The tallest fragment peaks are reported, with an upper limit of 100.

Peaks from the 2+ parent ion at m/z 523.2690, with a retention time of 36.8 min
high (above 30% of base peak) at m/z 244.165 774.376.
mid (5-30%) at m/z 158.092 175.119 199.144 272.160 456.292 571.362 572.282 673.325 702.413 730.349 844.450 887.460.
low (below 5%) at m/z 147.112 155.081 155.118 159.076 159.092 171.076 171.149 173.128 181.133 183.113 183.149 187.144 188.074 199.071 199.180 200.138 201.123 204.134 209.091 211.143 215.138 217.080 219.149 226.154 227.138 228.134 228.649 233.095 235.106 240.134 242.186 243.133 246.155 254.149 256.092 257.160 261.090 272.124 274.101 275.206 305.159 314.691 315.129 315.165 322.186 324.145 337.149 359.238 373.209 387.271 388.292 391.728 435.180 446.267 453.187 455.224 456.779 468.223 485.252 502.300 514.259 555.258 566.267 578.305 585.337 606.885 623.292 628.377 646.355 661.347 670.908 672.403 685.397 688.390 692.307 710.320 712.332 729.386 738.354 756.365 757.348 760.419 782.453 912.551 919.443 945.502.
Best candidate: (cam)-TITTSYFR [fairly confident, 85%]
Mods: carbamidomethylation on the N-terminus | Molecular formula: C47H72N12O15 | Monoisotopic mass: 1044.5240 Da | Error: -0.5 ppm | Intensity explained: 55% | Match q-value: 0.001 | Source protein: Ras-related protein Rab-1 (PTTT1_LOCUS31485, A0A8J9SAD2)
Fragment ions: 158.092 y1-NH3 | 159.076 b1 | 175.119 y1 | 187.144 int. IT-CO | 215.138 int. IT | 244.165 a2 | 254.149 b2-H2O | 272.160 b2 | 305.159 y2-NH3 | 322.186 y2 | 373.209 b3 | 468.223 y3-NH3 | 485.252 y3 | 514.259 prec-H2O++ | 555.258 y4-NH3 | 572.282 y4 | 673.325 y5 | 756.365 y6-H2O | 757.348 y6-NH3 | 774.376 y6 | 887.460 y7

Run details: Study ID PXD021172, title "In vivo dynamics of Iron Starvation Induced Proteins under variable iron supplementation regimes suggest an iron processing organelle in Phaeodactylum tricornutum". The biological material was derived from Phaeodactylum tricornutum. Protease for the digest: trypsin. Measured on Q Exactive Plus.